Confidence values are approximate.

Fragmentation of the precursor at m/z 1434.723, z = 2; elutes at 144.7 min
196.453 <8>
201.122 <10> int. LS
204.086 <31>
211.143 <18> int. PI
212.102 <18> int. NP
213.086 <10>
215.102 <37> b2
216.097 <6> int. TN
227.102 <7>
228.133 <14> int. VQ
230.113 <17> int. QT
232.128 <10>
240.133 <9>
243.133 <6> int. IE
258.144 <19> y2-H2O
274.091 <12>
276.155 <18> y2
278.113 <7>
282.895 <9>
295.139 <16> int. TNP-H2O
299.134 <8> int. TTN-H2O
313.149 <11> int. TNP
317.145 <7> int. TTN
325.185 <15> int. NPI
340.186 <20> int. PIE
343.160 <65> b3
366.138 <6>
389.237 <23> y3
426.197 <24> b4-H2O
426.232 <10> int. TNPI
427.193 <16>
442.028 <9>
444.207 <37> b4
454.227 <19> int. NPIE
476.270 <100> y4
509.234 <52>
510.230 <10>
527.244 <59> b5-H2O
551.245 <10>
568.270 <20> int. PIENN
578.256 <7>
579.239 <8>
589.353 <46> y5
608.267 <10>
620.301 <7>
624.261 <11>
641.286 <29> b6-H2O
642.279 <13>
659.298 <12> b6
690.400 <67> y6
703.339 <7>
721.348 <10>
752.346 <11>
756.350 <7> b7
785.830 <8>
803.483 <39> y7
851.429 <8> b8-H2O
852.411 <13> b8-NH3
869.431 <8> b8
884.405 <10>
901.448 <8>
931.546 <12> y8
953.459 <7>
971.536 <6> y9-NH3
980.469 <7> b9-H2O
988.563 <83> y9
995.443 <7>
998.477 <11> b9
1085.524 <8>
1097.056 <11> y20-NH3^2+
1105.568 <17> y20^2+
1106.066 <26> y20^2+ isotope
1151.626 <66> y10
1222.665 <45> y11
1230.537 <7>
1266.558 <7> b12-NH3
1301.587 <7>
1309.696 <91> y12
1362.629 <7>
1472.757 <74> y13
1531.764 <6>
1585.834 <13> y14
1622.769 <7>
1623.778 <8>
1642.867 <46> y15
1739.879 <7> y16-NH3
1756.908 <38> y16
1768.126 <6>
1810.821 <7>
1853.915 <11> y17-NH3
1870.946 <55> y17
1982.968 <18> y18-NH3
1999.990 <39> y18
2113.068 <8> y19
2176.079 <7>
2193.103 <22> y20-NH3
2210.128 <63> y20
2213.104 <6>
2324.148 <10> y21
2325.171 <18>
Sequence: DVQTTNPIENNGLYSAYGQLTLSLEK
Assignment confidence: 0.99
Chemical formula: C125H198N32O45; Intensity explained: 79%; Bond coverage: 23 of 25; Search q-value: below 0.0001; Observed mass: 2867.431 Da; Order taken from the database: D1-V2, E25-K26

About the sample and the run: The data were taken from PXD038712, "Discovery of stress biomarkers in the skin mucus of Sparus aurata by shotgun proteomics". In terms of species, the sample is from Sparus aurata. Sample conditions: material: skin mucus; treatment: hypoxia. Protease for the digest: trypsin. Mass spectrometer: Q Exactive.